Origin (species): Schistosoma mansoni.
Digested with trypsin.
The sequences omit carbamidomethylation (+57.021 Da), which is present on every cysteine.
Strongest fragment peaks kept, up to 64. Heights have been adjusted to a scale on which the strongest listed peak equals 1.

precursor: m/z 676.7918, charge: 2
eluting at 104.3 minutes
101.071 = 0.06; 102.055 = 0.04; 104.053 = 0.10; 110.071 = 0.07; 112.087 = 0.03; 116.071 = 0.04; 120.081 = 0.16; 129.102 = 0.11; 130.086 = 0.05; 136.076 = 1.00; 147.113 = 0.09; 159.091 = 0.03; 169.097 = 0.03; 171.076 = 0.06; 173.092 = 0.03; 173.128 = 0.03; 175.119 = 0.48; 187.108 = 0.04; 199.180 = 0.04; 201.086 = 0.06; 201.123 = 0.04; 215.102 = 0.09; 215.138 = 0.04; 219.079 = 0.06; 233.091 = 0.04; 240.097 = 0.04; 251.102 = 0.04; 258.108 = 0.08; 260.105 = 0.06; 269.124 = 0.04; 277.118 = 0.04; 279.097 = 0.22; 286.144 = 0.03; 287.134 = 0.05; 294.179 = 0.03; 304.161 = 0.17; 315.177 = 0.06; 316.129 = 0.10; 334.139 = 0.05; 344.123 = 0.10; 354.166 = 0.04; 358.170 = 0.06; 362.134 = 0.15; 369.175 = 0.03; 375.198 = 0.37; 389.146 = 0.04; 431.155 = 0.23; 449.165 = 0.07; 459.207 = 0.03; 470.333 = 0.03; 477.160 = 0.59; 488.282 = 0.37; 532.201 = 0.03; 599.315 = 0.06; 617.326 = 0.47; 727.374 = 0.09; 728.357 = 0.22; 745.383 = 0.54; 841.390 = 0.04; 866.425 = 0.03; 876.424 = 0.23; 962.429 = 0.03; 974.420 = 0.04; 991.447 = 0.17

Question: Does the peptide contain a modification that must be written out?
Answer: Yes, it is modified: cyclisation to pyroglutamate on the N-terminus.

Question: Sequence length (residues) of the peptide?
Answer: It contains 11 residues.

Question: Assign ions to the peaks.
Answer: 175.119 (y1), 304.161 (y2), 375.198 (y3), 488.282 (y4), 617.326 (y5), 745.383 (y6), 876.424 (y7), 991.447 (y8), 362.134 (b3), 477.160 (b4), 287.134 (y2-NH3), 358.170 (y3-NH3), 599.315 (y5-H2O), 727.374 (y6-H2O), 728.357 (y6-NH3), 974.420 (y8-NH3), 344.123 (b3-H2O), 171.076 (a2), 334.139 (a3), 449.165 (a4), 173.092 (int. AE-CO), 201.086 (int. AE), 233.091 (int. SY-H2O), 240.097 (int. QE-H2O), 251.102 (int. SY), 258.108 (int. QE), 260.105 (int. MQ), 279.097 (int. YD), 389.146 (int. MQE), 101.071 (imm(Q)), 102.055 (imm(E)), 104.053 (imm(M)), 112.087 (imm(R-NH3)), 136.076 (imm(Y))

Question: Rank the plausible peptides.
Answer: {"(-17.03)-QSYDMQELAER": 0.99}

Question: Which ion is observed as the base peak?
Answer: Identity of m/z 136.076: imm(Y) - the immonium ion of tyrosine.

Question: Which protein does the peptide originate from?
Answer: Troponin t, invertebrate, putative (A0A5K4EZE2), residues 217 to 227; number of other genes with the same peptide: 1.

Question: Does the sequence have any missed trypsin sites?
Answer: Zero missed sites.

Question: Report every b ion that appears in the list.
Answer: b3 and b4.